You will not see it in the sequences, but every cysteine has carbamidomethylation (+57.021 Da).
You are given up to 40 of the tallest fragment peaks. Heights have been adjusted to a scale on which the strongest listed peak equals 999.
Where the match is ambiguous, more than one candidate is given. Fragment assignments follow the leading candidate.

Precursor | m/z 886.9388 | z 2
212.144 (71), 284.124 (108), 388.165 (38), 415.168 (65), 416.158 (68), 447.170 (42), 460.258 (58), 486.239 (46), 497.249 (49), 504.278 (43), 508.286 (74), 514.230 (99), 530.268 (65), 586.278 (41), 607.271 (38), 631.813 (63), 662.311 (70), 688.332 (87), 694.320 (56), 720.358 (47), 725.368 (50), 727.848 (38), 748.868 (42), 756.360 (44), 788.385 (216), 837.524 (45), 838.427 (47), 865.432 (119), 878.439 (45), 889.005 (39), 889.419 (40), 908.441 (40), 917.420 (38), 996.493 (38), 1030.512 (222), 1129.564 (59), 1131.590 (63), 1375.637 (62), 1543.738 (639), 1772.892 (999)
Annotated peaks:
- 212.144: b2-H2O
- 284.124: int PAD
- 415.168: int PADM
- 497.249: y4
- 514.230: int PADMV
- 688.332: y12(2+)
- 725.368: b7-H2O
- 788.385: y7
- 878.439: precursor-NH3(2+)
- 917.420: y8
- 1030.512: y9
- 1129.564: y10
- 1375.637: y12
- 1543.738: y14
Candidates: {"TKPADMVIEAYGHGQR": 0.90}
Elemental formula: C76H121N23O24S
Calculated monoisotopic mass: 1771.8676 Da
Backbone bonds with an ion: 7 of 15
Protein match: Pyridoxal phosphate homeostasis protein (PLPBP, O94903)
Protein's organism: Homo sapiens
Measured neutral mass: 1771.863 Da
Residues whose order the peaks leave open: T1-K2, P3-A4, D5-M6, A10-G12, H13-R16

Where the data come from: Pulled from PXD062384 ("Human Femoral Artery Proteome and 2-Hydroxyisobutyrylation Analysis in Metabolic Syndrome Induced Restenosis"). organism=Homo sapiens. Digestion was done with trypsin. Mass spectrometer used: timsTOF Pro. Where isotope peaks gave a fragment's charge, it was converted to its singly charged m/z.